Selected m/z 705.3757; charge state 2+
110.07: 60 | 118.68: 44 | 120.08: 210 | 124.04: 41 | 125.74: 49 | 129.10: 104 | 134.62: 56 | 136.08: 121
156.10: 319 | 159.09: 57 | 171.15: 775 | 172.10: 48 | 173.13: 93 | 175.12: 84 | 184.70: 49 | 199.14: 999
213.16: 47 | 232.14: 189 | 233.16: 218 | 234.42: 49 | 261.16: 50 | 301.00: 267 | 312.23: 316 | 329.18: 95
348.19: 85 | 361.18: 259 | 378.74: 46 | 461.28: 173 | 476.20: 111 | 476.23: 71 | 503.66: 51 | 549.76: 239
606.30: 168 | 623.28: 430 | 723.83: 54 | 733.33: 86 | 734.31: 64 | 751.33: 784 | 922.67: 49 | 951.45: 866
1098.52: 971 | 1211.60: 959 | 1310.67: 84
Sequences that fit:
1. VVLFK[+72.0211]QFDEGR 0.90
Precursor error: +1.3 ppm
Matched intensity: 84%
Backbone bonds with an ion: 10 of 10
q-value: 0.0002
Precursor neutral mass: 1408.737 Da
Stretches of unproven order: none
Fragment matches: 120.08: Imm-F; 171.15: a2; 175.12: y1; 199.14: b2; 213.16: int(VL); 232.14: y2; 233.16: int(LF-CO); 261.16: int(LF); 312.23: b3; 329.18: int(K[+72.0211]Q); 348.19: int(FK[+72.0211]); 361.18: y3; 461.28: int(LFK[+72.0211]); 476.20: y4; 476.23: y7 2+; 549.76: y8 2+; 606.30: y9 2+; 623.28: y5; 733.33: y6-H2O; 734.31: y6-NH3; 751.33: y6; 951.45: y7; 1098.52: y8; 1211.60: y9; 1310.67: y10

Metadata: The sample was prepared from Frankliniella sp. BIOUG14947-G11. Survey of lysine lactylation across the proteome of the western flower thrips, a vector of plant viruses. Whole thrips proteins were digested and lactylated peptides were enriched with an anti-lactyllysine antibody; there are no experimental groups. Recorded for this sample: material: whole insect; extract: anti-lactyllysine immunoaffinity enrichment. Proteins were proteolysed with trypsin. Fragmentation was carried out by HCD, with Q Exactive HF as the instrument.